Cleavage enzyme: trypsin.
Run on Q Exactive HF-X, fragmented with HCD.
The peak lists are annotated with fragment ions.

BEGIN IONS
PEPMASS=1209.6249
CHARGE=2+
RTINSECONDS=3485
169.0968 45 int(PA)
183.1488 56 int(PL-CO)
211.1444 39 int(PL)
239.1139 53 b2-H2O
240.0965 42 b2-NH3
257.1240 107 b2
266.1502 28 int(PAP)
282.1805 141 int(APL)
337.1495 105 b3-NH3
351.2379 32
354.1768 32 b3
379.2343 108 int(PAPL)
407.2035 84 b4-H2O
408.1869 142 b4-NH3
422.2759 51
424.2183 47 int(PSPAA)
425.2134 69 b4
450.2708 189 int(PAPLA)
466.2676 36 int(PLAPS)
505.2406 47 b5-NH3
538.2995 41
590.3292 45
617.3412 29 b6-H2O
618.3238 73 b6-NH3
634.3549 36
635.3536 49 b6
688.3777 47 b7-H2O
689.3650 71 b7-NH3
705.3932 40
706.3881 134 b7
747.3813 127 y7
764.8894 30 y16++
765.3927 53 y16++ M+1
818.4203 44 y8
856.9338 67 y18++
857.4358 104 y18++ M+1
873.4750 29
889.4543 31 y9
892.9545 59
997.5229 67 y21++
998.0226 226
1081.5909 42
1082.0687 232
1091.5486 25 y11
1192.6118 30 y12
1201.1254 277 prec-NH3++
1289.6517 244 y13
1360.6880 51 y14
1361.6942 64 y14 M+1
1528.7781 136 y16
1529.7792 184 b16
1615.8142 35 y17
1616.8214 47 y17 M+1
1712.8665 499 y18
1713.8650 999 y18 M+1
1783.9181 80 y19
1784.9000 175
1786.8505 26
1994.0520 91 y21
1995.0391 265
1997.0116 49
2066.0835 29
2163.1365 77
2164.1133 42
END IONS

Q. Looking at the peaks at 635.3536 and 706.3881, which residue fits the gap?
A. The gap is 71.0345, which matches alanine (A), residue mass 71.0371.

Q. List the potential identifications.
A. {"QQPAPLAPSPAAPTTTAAPTTMAAR": "99%"}

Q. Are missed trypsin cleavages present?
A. No.

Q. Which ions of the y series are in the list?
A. y7, y8, y9, y11, y12, y13, y14, y16, y17, y18, y19 and y21.

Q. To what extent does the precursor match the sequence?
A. Calculation gives m/z 1209.6259, hence an error of -0.8 ppm.

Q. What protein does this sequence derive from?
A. Calcineurin-binding protein cabin-1 (Cabin1, G3X8Q1), residues 1808 to 1832 (shared; other genes: 1).